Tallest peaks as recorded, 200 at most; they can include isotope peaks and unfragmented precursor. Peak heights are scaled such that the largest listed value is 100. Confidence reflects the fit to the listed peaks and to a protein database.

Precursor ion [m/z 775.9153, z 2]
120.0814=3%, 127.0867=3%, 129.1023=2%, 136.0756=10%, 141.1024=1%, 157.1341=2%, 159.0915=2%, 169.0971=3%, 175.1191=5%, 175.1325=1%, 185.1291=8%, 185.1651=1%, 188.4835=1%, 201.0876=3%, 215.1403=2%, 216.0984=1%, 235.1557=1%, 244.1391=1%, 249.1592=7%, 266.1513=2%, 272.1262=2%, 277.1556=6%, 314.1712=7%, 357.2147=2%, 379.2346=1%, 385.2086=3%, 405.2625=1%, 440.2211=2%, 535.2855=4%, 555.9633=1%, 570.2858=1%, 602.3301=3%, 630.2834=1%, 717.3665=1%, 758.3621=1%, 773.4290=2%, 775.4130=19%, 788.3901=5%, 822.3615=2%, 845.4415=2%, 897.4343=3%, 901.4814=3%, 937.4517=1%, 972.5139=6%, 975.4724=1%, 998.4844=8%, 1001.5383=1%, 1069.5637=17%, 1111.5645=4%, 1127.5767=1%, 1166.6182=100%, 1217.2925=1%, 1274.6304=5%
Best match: AEALRLVQM(ox)PNHR (confidence 75%)
Observed mass: 1549.816 Da
Ions assigned:
- AL-CO internal, 157.1341
- y1, 175.1191
- AL internal, 185.1291
- b2, 201.0876
- b3, 272.1262
- EAL internal, 314.1712
- a4, 357.2147
- b4, 385.2086
- y7, 897.4343
- y9, 1166.6182

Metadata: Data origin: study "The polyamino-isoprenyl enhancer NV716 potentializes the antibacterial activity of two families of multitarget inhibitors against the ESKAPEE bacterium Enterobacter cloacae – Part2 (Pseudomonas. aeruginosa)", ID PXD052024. Sample origin: Pseudomonas aeruginosa BWHPSA046. Sample details: strain: PAO1; material: total cell lysate; extract: streptavidin enrichment of desthiobiotin-clicked proteins. The enzyme used for digestion was trypsin. Recorded on Q Exactive Plus. Fragment peaks have been charge-reduced to 1+ wherever their charge could be determined.